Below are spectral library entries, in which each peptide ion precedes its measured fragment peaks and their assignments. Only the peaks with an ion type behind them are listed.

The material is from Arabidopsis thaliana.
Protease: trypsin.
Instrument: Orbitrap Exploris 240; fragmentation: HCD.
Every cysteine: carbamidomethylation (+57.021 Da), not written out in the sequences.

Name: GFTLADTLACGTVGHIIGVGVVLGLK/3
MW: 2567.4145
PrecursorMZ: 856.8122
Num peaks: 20
120.081 100 imm. F
129.103 27 y1-H2O
147.114 16 y1
177.103 33 a2
205.098 23 b2
288.135 31 b3-H2O
306.147 53 b3
317.220 18 y3
319.112 19 internal CGT
401.215 13 b4-H2O
472.254 9 b5-H2O
685.465 13 y7
839.993 19 y17++
841.554 15 y9
875.509 24 y18++
954.638 20 y10
982.581 11 y20++
1040.096 18 y21++
1075.605 36 y22++
1261.794 10 y13
Match confidence: very high